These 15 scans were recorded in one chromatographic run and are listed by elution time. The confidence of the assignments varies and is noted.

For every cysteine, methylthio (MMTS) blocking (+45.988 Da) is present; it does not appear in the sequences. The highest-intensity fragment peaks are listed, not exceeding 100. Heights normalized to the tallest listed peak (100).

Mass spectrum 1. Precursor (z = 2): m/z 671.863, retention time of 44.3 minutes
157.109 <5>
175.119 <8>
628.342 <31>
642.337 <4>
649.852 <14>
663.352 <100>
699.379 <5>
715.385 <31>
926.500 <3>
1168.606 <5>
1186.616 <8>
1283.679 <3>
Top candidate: RTAALDAINQNR (strong)
Formula: C54H95N21O19 | Protein match: Venom allergen/ancylostoma secreted protein-like 1 isoform 4 (G4XWW6)
Labelled peaks: 663.35 (precursor-NH3++); 715.39 (y6); 628.34 (b6); 1186.62 (y11); 175.12 (y1); 1168.61 (b11); 157.11 (y1-H2O); 699.38 (b7); 926.50 (b9)

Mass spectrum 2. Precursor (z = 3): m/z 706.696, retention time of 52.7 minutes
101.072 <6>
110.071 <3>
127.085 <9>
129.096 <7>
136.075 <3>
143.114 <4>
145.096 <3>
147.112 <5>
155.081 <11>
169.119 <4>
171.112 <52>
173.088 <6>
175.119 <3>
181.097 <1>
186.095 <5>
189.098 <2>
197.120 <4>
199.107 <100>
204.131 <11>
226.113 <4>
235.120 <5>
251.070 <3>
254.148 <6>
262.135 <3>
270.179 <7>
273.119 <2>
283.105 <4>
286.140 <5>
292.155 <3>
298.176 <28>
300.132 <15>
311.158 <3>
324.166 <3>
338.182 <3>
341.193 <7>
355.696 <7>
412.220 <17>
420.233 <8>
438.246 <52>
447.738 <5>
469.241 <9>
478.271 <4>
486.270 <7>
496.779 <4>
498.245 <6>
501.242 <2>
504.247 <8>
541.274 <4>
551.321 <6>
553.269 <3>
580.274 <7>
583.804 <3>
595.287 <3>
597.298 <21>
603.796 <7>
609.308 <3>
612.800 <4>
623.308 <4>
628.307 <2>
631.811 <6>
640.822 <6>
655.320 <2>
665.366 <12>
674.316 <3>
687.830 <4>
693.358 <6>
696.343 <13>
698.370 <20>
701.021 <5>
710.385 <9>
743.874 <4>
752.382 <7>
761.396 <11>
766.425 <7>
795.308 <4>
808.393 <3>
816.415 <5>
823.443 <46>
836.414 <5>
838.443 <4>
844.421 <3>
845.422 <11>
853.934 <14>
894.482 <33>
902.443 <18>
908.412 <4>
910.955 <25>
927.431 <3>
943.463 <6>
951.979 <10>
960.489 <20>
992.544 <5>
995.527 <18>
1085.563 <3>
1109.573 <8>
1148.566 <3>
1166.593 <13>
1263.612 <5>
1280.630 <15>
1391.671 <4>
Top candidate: [Delta:H(2)C(2)]-TAVNGQLQNGNTAGTNLPHGK (strong)
Labelled peaks: 199.11 (b2); 438.25 (y4); 171.11 (a2); 823.44 (y8); 894.48 (y9); 298.18 (b3); 910.96 (y18++); 597.30 (b6); 960.49 (y19++); 995.53 (y10); 902.44 (y18-NH3++); 412.22 (b4); 300.13 (NGQ internal); 1280.63 (y13); 853.93 (y17++); 1166.59 (y12); 696.34 (y14-NH3++); 665.37 (y6); 761.40 (y15++); 204.13 (y2); 845.42 (y17-NH3++); 951.98 (y19-NH3++); 710.39 (b7); 469.24 (b5); 420.23 (y4-H2O); 1109.57 (y11); 580.27 (b6-NH3); 766.43 (y7); 341.19 (y3); 752.38 (y15-H2O++); 270.18 (a3); 101.07 (immonium Q); 640.82 (y13++); 631.81 (y13-H2O++); 693.36 (b7-NH3); 447.74 (y9++); 1263.61 (y13-NH3); 235.12 (PH internal); 701.02 (precursor-NH3+++); 147.11 (y1); 816.42 (y16-H2O++); 1391.67 (y14-NH3); 838.44 (b8); 324.17 (y3-NH3); 583.80 (y12++); 110.07 (immonium H); 273.12 (GNT internal); 181.10 (b2-H2O)

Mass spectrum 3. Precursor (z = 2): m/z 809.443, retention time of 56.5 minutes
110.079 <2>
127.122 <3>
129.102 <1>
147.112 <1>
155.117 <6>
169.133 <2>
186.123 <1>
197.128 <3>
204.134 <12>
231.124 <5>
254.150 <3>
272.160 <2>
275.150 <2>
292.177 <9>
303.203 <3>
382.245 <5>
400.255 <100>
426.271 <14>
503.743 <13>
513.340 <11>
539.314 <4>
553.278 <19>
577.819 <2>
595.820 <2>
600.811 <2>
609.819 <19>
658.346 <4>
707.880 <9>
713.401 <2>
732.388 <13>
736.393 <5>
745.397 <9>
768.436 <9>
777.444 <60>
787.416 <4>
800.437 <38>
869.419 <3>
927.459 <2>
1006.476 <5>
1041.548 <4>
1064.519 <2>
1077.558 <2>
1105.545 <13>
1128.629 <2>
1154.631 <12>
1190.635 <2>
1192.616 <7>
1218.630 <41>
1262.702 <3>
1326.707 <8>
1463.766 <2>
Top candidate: [Delta:H(2)C(2)]-KHTM[Oxidation]ESLHVIPVGK (strong)
Labelled peaks: 400.26 (y4); 777.44 (precursor-CH4SO++); 1218.63 (b10); 800.44 (precursor-H2O++); 609.82 (b10++); 553.28 (b9++); 1105.55 (b9); 503.74 (b8++); 732.39 (y13++); 204.13 (y2); 1154.63 (b10-CH4SO); 513.34 (y5); 707.88 (b12++); 292.18 (b2); 1326.71 (y12); 155.12 (b1); 382.25 (y4-H2O); 1006.48 (b8); 736.39 (b13++); 658.35 (b11++); 1041.55 (b9-CH4SO); 869.42 (b7); 1262.70 (y12-CH4SO); 127.12 (a1); 303.20 (y3); 254.15 (PVG internal); 197.13 (PV internal); 1190.64 (a10); 1463.77 (y13); 600.81 (b10-H2O++); 169.13 (PV-CO internal); 1077.56 (a9); 275.15 (b2-NH3); 186.12 (y2-H2O); 129.10 (y1-H2O); 147.11 (y1)

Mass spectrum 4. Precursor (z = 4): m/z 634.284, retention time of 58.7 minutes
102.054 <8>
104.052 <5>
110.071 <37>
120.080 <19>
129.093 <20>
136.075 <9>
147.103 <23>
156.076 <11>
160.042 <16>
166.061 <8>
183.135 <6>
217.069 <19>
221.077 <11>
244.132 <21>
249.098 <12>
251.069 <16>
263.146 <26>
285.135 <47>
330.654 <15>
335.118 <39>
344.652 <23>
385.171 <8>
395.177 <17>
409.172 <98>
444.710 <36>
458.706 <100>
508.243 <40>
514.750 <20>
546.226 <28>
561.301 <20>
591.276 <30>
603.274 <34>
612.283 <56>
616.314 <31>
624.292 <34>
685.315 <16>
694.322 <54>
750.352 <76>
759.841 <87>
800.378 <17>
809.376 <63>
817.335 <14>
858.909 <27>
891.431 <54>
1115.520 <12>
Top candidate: FHHEHEVVMNSASHGSWGTEVR at M+1 (strong)
Formula: C109H157N35O34S | Protein match: Galectin (HPBE_LOCUS11953, A0A183FUQ2)
Labelled peaks: 458.71 (b7++); 409.17 (b6++); 759.84 (y14++); 809.38 (y15++); 891.43 (y8); 694.32 (y13++); 285.14 (b2); 508.24 (b8++); 110.07 (immonium H); 858.91 (y16++); 344.65 (b5++); 244.13 (y4-NH3++); 514.75 (y9++); 561.30 (y5); 120.08 (immonium F); 800.38 (y15-H2O++); 685.32 (y13-H2O++); 817.34 (b6); 1115.52 (y10); 102.05 (immonium E); 104.05 (immonium M)

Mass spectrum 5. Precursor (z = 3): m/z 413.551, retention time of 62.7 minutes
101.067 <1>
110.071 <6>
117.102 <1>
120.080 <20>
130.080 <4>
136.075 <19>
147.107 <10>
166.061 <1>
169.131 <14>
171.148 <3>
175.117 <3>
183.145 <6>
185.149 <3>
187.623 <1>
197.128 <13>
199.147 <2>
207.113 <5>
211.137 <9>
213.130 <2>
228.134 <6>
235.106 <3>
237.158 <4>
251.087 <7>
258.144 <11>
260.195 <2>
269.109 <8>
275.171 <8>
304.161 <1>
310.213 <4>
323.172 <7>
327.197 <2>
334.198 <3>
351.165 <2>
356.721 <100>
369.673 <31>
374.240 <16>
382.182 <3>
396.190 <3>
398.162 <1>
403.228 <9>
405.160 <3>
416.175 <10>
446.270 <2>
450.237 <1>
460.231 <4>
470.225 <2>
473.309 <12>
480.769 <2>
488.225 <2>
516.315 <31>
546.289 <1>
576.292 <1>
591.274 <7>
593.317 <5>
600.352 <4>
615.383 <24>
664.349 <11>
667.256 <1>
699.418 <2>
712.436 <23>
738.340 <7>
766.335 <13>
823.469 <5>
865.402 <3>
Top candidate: FMHPD[Dehydrated]GVVVQK (strong)
Formula: C57H87N15O14S | Protein match: SnoaL-like domain-containing protein (HPBE_LOCUS351, A0A183F2I9)
Labelled peaks: 120.08 (immonium F); 374.24 (y3); 766.34 (b7); 473.31 (y4); 258.14 (y2-NH3); 416.18 (b3); 403.23 (y8-H2O++); 275.17 (y2); 738.34 (a7); 110.07 (immonium H); 823.47 (y8); 237.16 (y4++); 865.40 (b8); 351.17 (PD[Dehydrated]GV internal); 480.77 (y9++); 546.29 (y10++); 187.62 (y3++); 450.24 (PD[Dehydrated]GVV internal); 398.16 (b3-H2O)

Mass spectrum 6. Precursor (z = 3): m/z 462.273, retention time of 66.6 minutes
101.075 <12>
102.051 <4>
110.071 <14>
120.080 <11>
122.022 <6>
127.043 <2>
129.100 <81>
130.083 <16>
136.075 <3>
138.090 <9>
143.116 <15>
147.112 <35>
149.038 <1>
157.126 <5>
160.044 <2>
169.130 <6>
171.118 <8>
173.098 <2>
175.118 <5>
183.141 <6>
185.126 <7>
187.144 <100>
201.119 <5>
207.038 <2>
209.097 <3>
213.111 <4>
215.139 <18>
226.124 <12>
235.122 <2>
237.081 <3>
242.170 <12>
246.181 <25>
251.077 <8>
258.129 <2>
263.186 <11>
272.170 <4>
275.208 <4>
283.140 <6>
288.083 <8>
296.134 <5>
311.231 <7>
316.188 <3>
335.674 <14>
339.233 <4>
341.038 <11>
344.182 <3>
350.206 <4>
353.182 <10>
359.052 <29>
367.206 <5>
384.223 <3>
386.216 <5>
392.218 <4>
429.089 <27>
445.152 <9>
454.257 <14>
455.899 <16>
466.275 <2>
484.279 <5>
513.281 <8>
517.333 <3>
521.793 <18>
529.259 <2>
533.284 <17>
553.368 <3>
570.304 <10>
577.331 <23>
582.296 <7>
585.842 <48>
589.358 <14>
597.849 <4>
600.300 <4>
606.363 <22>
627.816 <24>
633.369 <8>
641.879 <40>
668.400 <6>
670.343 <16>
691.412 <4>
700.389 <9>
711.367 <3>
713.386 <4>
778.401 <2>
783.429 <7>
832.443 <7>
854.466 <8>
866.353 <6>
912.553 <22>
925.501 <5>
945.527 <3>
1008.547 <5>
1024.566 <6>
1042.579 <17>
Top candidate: TIKPLDQETIVK (very strong)
Formula: C62H109N15O20 | Protein match: transketolase (HPBE_LOCUS24200, A0A183GND1)
Labelled peaks: 187.14 (a2); 585.84 (y10++); 147.11 (y1); 246.18 (y2); 577.33 (y10-NH3++); 215.14 (b2); 521.79 (y9++); 1042.58 (y9); 589.36 (y5); 700.39 (y6-NH3); 513.28 (y9-NH3++); 832.44 (y7); 1024.57 (y9-H2O); 668.40 (b6); 925.50 (b8); 1008.55 (b9-H2O); 350.21 (y6-H2O++); 945.53 (y8); 553.37 (b5); 344.18 (ETI internal)

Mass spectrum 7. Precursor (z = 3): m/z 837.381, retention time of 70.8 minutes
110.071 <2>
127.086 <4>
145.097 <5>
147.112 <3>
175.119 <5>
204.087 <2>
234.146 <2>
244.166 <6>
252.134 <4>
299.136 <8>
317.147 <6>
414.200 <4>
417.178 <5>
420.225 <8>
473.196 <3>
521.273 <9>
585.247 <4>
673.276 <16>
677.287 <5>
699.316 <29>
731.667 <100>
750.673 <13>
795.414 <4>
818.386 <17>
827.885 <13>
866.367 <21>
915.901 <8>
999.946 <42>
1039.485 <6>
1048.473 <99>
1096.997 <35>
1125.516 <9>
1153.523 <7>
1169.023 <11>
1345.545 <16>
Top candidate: ATSGPPPAVADSLPSSEHMASDNDR at M+1 (strong)
Formula: C102H161N31O41S
Labelled peaks: 1048.47 (y20++); 999.95 (y19++); 1097.00 (y21++); 866.37 (y16++); 673.28 (y12++); 1345.55 (y12); 750.67 (y22+++); 1169.02 (y23++); 1125.52 (y22++); 299.14 (b4-H2O); 915.90 (y17++); 317.15 (b4); 677.29 (y6); 175.12 (y1); 145.10 (a2); 252.13 (GPP internal); 414.20 (b5); 473.20 (y8++); 110.07 (immonium H)

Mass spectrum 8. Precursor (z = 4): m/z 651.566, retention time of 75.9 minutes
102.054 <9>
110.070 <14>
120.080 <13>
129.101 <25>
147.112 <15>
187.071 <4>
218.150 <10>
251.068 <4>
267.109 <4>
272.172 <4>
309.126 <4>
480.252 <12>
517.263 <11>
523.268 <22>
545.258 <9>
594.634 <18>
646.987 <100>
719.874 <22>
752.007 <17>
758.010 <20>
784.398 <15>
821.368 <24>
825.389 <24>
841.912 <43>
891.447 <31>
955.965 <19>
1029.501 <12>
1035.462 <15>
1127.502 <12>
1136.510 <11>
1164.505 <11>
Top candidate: KGEETFEVDEHPRPATTMESLAK at M+1 (strong)
Formula: C111H176N30O40S | Protein match: 3-ketoacyl-CoA thiolase, mitochondrial (HPBE_LOCUS15305, A0A183G223)
Labelled peaks: 841.91 (y15++); 891.45 (y16++); 129.10 (y1-H2O); 825.39 (y22+++); 821.37 (b7); 719.87 (y13++); 523.27 (y14+++); 758.01 (b20+++); 955.97 (y17++); 594.63 (y16+++); 784.40 (y14++); 1035.46 (b9); 147.11 (y1); 110.07 (immonium H); 120.08 (immonium F); 480.25 (y13+++); 1029.50 (y18++); 1127.50 (b20-H2O++); 517.26 (a5); 1136.51 (b20++); 1164.51 (b10); 218.15 (y2); 545.26 (b5); 102.05 (immonium E); 187.07 (GE internal); 267.11 (EH internal)

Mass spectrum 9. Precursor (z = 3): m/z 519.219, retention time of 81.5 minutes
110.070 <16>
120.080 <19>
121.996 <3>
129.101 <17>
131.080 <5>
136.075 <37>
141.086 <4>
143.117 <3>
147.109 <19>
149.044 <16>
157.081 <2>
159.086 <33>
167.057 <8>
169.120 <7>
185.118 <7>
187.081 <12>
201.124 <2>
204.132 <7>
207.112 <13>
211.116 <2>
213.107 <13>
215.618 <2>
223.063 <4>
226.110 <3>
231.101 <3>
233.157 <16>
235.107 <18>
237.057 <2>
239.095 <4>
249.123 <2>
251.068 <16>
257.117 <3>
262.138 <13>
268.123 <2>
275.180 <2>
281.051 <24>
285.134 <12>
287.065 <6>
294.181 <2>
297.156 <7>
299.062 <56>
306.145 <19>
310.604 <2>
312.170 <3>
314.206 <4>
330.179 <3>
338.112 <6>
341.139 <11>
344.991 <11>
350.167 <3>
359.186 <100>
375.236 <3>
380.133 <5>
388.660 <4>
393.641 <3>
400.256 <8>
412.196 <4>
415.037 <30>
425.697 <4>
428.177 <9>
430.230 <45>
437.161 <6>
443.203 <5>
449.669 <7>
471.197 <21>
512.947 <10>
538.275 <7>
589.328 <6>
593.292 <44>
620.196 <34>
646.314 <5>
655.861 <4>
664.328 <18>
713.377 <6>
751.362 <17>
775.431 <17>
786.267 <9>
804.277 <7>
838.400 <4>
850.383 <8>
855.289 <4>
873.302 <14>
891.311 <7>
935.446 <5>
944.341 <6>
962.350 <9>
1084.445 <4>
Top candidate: DAFHCPSSAYAPDK at M+1 (very strong)
Formula: C67H95N17O22S2 | Protein match: Peptidase_M13 domain-containing protein (HPBE_LOCUS19359, A0A3P8C7K1)
Labelled peaks: 430.23 (y4); 593.29 (y5); 136.08 (immonium Y); 620.20 (b5); 471.20 (b4); 120.08 (immonium F); 306.15 (a3); 664.33 (y6); 235.11 (AY internal); 751.36 (y7); 129.10 (y1-H2O); 110.07 (immonium H); 873.30 (b8-H2O); 262.14 (y2); 207.11 (AY-CO internal); 285.13 (FH internal); 786.27 (b7-H2O); 962.35 (b9); 891.31 (b8); 804.28 (b7); 944.34 (b9-H2O); 287.07 (HC internal); 935.45 (y9); 443.20 (a4); 646.31 (y6-H2O); 1084.45 (y10); 838.40 (y8); 393.64 (b7-H2O++); 310.60 (b5++); 215.62 (y4++)

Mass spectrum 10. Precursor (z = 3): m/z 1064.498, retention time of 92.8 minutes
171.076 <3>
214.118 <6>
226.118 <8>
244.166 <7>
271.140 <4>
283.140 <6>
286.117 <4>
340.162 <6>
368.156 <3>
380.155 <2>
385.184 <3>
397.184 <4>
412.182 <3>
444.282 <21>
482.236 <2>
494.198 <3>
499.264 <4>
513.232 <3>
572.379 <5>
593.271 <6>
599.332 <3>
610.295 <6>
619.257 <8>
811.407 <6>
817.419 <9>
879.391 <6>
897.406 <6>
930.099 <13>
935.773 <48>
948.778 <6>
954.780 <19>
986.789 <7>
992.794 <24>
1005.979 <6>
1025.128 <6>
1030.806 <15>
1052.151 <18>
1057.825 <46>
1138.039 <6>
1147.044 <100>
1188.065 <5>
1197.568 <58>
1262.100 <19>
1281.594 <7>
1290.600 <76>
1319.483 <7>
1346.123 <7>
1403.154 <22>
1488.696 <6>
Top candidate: VNGGGPQGETPANFDDYHAFGHWYKPTVK at M+2 (strong)
Formula: C146H201N39O43 | Protein match: Lysozyme-2 (lys-2, G3C8W2)
Labelled peaks: 1147.04 (y19++); 1290.60 (y22++); 1197.57 (y20++); 1057.83 (precursor-H2O+++); 992.79 (y27+++); 1403.15 (y24++); 444.28 (y4); 1262.10 (y21++); 1030.81 (y28+++); 817.42 (y13++); 226.12 (PQ internal); 1281.59 (y22-H2O++); 1346.12 (y23-NH3++); 897.41 (b10); 340.16 (GGPQ internal); 214.12 (b2); 1138.04 (y19-H2O++); 1005.98 (y16++); 610.30 (b7); 1488.70 (y27++); 593.27 (b7-NH3); 283.14 (GPQ internal); 879.39 (b10-H2O); 572.38 (y5); 286.12 (NGGG internal); 271.14 (b3); 412.18 (PQGE internal); 368.16 (b5-NH3); 385.18 (b5); 513.23 (PQGET internal); 482.24 (b6)

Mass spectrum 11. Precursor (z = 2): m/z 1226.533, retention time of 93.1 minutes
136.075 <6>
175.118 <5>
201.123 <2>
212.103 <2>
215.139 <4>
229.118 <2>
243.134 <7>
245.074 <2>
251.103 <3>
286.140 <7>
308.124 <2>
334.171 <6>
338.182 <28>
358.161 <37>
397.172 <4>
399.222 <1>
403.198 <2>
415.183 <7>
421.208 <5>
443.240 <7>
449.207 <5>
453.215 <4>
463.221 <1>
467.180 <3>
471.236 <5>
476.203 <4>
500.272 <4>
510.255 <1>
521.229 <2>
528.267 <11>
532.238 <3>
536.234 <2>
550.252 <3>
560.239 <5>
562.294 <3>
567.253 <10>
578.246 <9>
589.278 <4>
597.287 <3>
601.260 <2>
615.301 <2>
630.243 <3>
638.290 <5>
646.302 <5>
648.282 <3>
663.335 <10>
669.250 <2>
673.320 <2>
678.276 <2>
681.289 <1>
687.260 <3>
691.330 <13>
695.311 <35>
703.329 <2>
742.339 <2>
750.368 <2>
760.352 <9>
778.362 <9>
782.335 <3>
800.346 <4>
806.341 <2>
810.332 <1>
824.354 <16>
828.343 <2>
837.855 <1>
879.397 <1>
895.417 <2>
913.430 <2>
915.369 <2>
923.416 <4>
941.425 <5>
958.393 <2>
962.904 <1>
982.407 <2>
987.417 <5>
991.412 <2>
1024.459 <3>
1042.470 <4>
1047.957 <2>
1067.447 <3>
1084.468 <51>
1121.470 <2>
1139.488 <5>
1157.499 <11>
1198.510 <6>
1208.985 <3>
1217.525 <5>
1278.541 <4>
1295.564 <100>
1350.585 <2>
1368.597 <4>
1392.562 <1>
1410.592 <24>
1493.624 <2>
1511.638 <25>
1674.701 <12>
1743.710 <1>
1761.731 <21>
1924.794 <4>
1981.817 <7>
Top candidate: LEDLGYSYTDPNPYEGANDYR (moderate)
Labelled peaks: 1295.56 (y11); 1084.47 (y9); 358.16 (b3); 695.31 (y6); 338.18 (y2); 1511.64 (y13); 1410.59 (y12); 1761.73 (y15); 824.35 (y7); 691.33 (b6); 1674.70 (y14); 1157.50 (b10); 528.27 (b5); 663.34 (a6); 567.25 (y4); 760.35 (b7-H2O); 778.36 (b7); 243.13 (b2); 286.14 (DLG internal); 415.18 (EDLG internal); 1981.82 (y17); 1198.51 (y10); 136.08 (immonium Y); 941.43 (b8); 987.42 (y8); 1139.49 (b10-H2O); 1217.53 (precursor-H2O++); 175.12 (y1); 638.29 (y5); 421.21 (LGYS internal); 1924.79 (y16); 1368.60 (b12); 1278.54 (y11-NH3); 500.27 (a5); 1042.47 (b9); 923.42 (b8-H2O); 215.14 (a2); 648.28 (y11++); 1024.46 (b9-H2O); 1067.45 (y9-NH3); 467.18 (SYTD internal); 251.10 (YS internal); 1350.59 (b12-H2O); 991.41 (y17++); 673.32 (b6-H2O); 308.12 (GYS internal); 601.26 (PNPYE internal); 750.37 (a7); 229.12 (DL internal); 201.12 (DL-CO internal); 913.43 (a8); 245.07 (ED internal); 212.10 (PN internal); 1047.96 (y18++); 806.34 (y7-H2O); 1493.62 (y13-H2O); 982.41 (y17-H2O++); 1743.71 (y15-H2O); 962.90 (y16++); 510.26 (b5-H2O); 837.86 (y14++)

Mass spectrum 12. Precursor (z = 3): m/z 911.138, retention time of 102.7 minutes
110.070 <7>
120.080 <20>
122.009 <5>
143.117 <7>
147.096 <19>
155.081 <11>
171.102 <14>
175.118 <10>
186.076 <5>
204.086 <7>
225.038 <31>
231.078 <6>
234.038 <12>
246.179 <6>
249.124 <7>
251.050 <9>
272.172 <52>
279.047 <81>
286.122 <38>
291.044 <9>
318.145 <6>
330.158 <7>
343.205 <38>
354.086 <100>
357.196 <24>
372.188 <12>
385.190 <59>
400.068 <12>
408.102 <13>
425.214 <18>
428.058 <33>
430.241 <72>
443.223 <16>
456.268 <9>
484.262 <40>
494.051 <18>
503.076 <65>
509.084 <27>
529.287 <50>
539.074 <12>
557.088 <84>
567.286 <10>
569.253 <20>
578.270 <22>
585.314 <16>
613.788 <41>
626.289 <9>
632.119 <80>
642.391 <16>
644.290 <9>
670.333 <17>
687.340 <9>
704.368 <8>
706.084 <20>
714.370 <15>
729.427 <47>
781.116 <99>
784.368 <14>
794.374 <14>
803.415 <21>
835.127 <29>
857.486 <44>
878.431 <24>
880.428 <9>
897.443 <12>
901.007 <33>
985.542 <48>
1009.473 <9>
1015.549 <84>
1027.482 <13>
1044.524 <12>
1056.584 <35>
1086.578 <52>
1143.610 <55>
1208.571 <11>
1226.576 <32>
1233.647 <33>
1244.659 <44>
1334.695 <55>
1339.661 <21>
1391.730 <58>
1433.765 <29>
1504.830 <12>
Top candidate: AVNSAGSGPASQQAIFTSAQQSLVSAPR at M+1 (strong)
Formula: C115H188N36O41
Labelled peaks: 430.24 (y4); 1391.73 (y13); 1143.61 (y11); 272.17 (y2); 985.54 (y9); 729.43 (y7); 1244.66 (y12); 857.49 (y8); 484.26 (y9-H2O++); 343.21 (y3); 1056.58 (y10); 1226.58 (b14); 1339.66 (b15); 120.08 (immonium F); 425.21 (b5-H2O); 642.39 (y6); 443.22 (b5); 794.37 (b10-H2O); 1027.48 (b12); 1504.83 (y14); 372.19 (b4); 1208.57 (b14-H2O); 175.12 (y1); 1009.47 (b12-H2O); 644.29 (b8); 626.29 (b8-H2O); 143.12 (a2)

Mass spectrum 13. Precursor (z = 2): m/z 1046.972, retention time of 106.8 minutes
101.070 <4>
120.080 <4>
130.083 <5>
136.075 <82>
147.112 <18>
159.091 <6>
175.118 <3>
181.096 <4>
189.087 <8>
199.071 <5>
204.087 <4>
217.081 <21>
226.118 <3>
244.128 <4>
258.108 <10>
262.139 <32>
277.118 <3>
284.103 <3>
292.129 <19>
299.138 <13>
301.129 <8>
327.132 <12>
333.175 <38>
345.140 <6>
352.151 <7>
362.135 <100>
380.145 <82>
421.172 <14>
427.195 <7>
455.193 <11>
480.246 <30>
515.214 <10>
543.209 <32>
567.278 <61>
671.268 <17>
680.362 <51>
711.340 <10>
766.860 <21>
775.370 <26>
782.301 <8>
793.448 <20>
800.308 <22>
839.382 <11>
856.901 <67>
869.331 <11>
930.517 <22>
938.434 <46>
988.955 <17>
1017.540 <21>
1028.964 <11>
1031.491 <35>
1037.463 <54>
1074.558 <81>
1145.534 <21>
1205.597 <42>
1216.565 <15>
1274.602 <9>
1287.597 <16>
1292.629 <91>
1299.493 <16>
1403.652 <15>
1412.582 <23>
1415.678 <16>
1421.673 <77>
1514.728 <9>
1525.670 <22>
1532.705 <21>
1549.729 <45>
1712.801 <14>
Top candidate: DTYYQESMGSHILSFADK at M+1 (very strong)
Formula: C92H134N22O32S | Protein match: Metalloendopeptidase (HPBE_LOCUS16642, A0A183G4Z8)
Labelled peaks: 362.14 (b3-H2O); 1292.63 (y12); 380.15 (b3); 136.08 (immonium Y); 1074.56 (y10); 1421.67 (y13); 856.90 (y15++); 567.28 (y5); 1037.46 (precursor-H2O++); 680.36 (y6); 938.43 (y16++); 1549.73 (y14); 1205.60 (y11); 333.18 (y3); 262.14 (y2); 543.21 (b4); 480.25 (y4); 775.37 (y14++); 1412.58 (b12); 1525.67 (b13); 800.31 (b6); 766.86 (y14-NH3++); 1532.71 (y14-NH3); 1017.54 (y9); 217.08 (b2); 793.45 (y7); 292.13 (YQ internal); 147.11 (y1); 988.96 (y17++); 671.27 (b5); 1299.49 (b11); 1403.65 (y13-H2O); 1712.80 (y15); 421.17 (YQE internal); 299.14 (YY-CO internal); 327.13 (YY internal); 455.19 (YYQ internal); 869.33 (b7-H2O); 711.34 (y13++); 258.11 (QE internal); 515.21 (a4); 782.30 (b6-H2O); 189.09 (a2); 352.15 (a3); 345.14 (QES internal); 199.07 (b2-H2O); 120.08 (immonium F); 244.13 (y2-H2O); 101.07 (immonium Q)

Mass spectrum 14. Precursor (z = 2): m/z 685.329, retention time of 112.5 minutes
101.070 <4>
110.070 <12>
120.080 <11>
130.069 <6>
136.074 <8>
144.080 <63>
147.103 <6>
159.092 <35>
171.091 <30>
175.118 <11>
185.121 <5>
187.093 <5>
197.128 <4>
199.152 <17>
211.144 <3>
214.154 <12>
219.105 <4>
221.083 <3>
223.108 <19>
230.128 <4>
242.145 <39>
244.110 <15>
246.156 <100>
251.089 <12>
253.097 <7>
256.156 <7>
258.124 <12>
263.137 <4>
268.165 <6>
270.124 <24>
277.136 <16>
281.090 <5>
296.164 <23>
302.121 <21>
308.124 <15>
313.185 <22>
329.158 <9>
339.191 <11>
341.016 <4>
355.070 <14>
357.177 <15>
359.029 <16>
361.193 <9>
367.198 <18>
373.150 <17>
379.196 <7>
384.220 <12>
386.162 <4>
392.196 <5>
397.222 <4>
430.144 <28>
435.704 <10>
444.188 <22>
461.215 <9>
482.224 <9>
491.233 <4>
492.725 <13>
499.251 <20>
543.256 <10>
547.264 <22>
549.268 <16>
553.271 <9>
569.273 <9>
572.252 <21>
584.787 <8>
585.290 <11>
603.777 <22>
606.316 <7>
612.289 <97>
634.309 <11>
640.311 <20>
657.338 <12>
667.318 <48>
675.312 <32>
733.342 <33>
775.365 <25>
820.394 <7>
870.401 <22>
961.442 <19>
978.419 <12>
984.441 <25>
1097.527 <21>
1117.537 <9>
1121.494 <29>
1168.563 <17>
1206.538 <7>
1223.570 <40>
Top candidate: SYGVWPMLDGDK at M+2 (very weak)
Labelled peaks: 159.09 (immonium W); 675.31 (precursor-H2O++); 775.37 (y7); 547.26 (y5); 223.11 (a2); 961.44 (y8); 308.12 (b3); 1117.54 (y10); 136.07 (immonium Y)

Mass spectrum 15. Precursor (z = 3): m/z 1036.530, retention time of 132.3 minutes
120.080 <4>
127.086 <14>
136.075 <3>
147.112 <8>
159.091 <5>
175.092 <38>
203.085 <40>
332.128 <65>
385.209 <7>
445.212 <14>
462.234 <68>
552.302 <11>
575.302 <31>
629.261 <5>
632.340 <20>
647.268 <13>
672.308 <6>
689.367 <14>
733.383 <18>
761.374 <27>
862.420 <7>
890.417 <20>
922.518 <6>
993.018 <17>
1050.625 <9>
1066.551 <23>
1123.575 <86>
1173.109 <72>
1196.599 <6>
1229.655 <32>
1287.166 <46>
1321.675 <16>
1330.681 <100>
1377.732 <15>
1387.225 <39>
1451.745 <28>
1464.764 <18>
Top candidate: AMELSDLVNFNGHVISPDDKTGLVYEIK at M+3 (very strong)
Formula: C138H218N34O45S | Protein match: Apyrase-2 (apy-2, G4WZX8)
Labelled peaks: 1330.68 (y24++); 1123.58 (y20++); 1173.11 (y21++); 332.13 (b3); 1287.17 (y23++); 203.09 (b2); 1387.23 (y25++); 175.09 (a2); 1229.66 (y22++); 1451.75 (y26++); 1066.55 (y19++); 1464.76 (y13); 993.02 (y18++); 1321.68 (y24-H2O++); 1377.73 (y12); 689.37 (y12++); 445.21 (b4); 647.27 (b6); 552.30 (y4); 1050.63 (y9); 147.11 (y1); 922.52 (y8); 629.26 (b6-H2O); 120.08 (immonium F); 136.08 (immonium Y)

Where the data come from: The sample was prepared from Heligmosomoides polygyrus bakeri. The study compares the excretory-secretory proteins of Heligmosomoides polygyrus bakeri fourth-stage larvae, males and females, that developed in mice with dextran sulphate sodium-induced colitis or in untreated control mice. Larvae were collected six days after infection, cultured by sex, and their secreted proteins identified by LC-MS/MS. Experimental condition: material: excretory-secretory products; time: L4 stage (6 days post infection). Protease for the digest: trypsin. Acquired on LTQ Orbitrap Elite.